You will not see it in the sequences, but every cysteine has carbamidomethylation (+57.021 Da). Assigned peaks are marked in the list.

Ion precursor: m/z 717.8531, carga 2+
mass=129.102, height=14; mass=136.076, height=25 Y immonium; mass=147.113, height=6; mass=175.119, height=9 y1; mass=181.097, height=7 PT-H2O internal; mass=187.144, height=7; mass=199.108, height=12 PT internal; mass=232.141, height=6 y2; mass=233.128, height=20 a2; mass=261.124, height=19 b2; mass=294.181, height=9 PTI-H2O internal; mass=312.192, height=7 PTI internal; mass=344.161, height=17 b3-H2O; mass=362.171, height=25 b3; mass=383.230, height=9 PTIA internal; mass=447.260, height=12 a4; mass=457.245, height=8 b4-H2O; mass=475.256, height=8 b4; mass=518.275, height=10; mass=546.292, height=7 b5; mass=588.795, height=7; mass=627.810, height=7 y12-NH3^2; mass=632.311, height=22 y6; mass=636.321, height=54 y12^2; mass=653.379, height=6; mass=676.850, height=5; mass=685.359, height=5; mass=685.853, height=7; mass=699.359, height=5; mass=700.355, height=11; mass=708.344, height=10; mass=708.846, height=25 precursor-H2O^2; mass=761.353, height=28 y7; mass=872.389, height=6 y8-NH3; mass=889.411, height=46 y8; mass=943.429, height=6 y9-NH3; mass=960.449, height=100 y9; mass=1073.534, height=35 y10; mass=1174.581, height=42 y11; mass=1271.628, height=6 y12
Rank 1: YPTIAQENGTQGR
Confidence: confident
Formula: C60H95N19O22
Precursor error: +1.2 ppm
Bond coverage: 9 of 12
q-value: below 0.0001
Precursor neutral mass: 1433.692 Da

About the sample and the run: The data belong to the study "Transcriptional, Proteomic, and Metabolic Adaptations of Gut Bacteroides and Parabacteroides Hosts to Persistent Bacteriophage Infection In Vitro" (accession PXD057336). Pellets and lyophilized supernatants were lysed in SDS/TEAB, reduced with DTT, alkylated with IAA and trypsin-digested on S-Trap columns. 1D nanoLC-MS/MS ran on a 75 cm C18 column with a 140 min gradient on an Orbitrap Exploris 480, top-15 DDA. Protease: trypsin. Note that the data were acquired on Orbitrap Exploris 480 with HCD fragmentation.